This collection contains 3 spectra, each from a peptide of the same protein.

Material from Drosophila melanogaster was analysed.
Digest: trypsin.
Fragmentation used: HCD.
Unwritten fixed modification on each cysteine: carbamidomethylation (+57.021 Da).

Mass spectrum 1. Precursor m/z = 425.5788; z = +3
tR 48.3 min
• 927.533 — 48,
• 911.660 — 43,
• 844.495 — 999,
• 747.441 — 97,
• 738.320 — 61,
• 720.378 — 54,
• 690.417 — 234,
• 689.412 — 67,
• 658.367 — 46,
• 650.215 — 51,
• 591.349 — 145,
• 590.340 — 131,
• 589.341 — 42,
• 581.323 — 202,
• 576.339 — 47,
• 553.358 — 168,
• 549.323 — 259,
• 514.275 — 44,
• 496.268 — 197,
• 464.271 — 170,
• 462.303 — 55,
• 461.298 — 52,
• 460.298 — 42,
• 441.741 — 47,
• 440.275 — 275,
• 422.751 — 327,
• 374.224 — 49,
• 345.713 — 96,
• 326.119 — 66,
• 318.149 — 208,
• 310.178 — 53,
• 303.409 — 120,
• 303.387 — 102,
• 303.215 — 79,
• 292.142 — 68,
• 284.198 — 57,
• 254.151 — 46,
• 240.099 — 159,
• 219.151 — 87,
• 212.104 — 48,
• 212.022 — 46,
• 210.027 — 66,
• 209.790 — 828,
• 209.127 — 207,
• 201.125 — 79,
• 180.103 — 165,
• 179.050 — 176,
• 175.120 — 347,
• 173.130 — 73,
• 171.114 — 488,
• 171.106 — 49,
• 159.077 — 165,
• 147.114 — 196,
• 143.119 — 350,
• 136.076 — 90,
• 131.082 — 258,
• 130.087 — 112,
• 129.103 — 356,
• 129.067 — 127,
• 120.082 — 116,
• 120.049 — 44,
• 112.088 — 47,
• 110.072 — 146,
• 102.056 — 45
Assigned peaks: 175.120 = y1 +R, 303.215 = y2 +K, 440.275 = y3 +H, 553.358 = y4 +I, 690.417 = y5 +H, 345.713 = y5++, 747.441 = y6 +G, 374.224 = y6++, 844.495 = y7 +P, 422.751 = y7++, 496.268 = y8++ +M(+15.99), 581.323 = y10++ +GI, 171.114 = b2 +IG, 284.198 = b3 +I, 927.533 = y8-CH4SO, 464.271 = y8-CH4SO++, 549.323 = y10-CH4SO++, 658.367 = b7-CH4SO, 143.119 = a2, 292.142 = internal PGH, 318.149 = internal GIM(+15.99), 110.072 = imm H, 112.088 = imm R-NH3
Leading candidate: IGIM(+15.99)PGHIHKR
Assignment confidence: confident

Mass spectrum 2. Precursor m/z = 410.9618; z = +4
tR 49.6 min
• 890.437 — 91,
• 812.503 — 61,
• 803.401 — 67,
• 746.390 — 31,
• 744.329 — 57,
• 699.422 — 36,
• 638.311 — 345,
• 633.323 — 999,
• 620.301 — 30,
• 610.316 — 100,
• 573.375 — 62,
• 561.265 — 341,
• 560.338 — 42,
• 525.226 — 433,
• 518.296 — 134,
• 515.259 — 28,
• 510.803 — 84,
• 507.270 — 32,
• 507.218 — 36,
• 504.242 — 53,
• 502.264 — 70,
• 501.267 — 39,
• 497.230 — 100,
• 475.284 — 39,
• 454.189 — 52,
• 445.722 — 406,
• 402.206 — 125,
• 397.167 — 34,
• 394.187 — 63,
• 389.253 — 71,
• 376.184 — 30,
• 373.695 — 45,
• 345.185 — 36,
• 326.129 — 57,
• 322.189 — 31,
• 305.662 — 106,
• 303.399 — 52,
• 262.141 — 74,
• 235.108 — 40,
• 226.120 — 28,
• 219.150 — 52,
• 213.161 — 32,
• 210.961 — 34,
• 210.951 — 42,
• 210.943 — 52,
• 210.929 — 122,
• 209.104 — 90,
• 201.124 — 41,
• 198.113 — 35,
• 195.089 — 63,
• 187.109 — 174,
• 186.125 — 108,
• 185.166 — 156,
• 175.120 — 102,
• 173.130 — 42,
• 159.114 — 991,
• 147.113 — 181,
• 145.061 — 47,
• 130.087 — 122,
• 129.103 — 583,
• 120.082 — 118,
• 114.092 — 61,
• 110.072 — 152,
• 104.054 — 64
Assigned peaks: 147.113 = y1 +K, 262.141 = y2 +D, 376.184 = y3 +N, 504.242 = y5 +GA, 561.265 = y6 +G, 345.185 = y7++ +K, 746.390 = y8 +G, 373.695 = y8++, 803.401 = y9 +G, 402.206 = y9++, 890.437 = y10 +S, 445.722 = y10++, 502.264 = y11++ +I, 326.129 = b3 +MGH, 397.167 = b4 +A, 454.189 = b5 +G, 525.226 = b6 +A, 638.311 = b7 +I, 633.323 = b15++, 129.103 = y1-H2O, 130.087 = y1-NH3, 507.218 = b6-H2O, 620.301 = b7-H2O, 497.230 = a6, 610.316 = a7, 145.061 = internal SG, 173.130 = internal IS-CO, 186.125 = internal GK, 195.089 = internal GH, 201.124 = internal IS, 209.104 = internal HA, 104.054 = imm M, 110.072 = imm H
Leading candidate: MGHAGAIISGGKGGANDK
Assignment confidence: confident

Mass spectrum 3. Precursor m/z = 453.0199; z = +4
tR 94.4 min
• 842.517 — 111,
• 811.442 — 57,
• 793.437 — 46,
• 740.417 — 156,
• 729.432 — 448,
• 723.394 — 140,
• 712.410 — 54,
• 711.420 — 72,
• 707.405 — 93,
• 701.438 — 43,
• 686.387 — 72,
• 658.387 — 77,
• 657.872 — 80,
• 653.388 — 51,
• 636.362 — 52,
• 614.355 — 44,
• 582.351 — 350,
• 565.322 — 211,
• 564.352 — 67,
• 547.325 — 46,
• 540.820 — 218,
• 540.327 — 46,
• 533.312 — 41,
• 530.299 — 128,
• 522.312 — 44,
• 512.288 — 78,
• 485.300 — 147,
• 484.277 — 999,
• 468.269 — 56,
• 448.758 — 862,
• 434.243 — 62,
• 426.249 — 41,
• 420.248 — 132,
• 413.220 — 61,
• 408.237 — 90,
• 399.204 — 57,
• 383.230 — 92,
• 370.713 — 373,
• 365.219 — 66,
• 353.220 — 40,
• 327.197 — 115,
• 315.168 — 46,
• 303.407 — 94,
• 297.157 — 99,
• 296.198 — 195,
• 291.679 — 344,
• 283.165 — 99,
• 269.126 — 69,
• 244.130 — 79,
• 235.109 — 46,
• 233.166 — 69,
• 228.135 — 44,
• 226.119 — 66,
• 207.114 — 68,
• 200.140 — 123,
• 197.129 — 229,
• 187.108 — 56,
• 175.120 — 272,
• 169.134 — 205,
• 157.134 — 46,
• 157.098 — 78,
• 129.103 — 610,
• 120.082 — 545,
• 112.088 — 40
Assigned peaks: 175.120 = y1 +R, 485.300 = y4 +PGR, 653.388 = y6 +AP, 327.197 = y6++, 740.417 = y7 +S, 370.713 = y7++, 420.248 = y8++ +V, 448.758 = y9++ +G, 484.277 = y10++ +A, 540.820 = y11++ +I, 657.872 = y13++ +SF, 707.405 = y14++ +V, 200.140 = b2 +AK, 729.432 = b7, 365.219 = b7++, 842.517 = b8 +I, 614.355 = b13++, 711.420 = b15++ +PP, 468.269 = y4-NH3, 565.322 = y5-NH3, 283.165 = y5-NH3++, 636.362 = y6-NH3, 723.394 = y7-NH3, 564.352 = b6-H2O, 712.410 = b7-NH3, 701.438 = a7, 129.103 = internal GV-CO, 157.098 = internal GV, 169.134 = internal PV-CO, 187.108 = internal VS, 197.129 = internal PV, 207.114 = internal SF-CO, 226.119 = internal GVS-H2O, 228.135 = internal AGV, 235.109 = internal SF, 244.130 = internal GVS, 296.198 = internal PVV, 315.168 = internal AGVS, 383.230 = internal PVVS, 408.237 = internal PPGR, 530.299 = internal PVVSF, 112.088 = imm R-NH3, 120.082 = imm F
Leading candidate: AKPVVSFIAGVSAPPGRR
Assignment confidence: confident

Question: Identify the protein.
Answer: Succinate--CoA ligase [ADP/GDP-forming] subunit alpha, mitochondrial (Scsalpha1, Q94522).

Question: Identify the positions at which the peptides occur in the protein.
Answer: IGIMPGHIHKR (165-175), AKPVVSFIAGVSAPPGRR (261-278), MGHAGAIISGGKGGANDK (279-296).

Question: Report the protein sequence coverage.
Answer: covered=47; length=328 residues; coverage=14%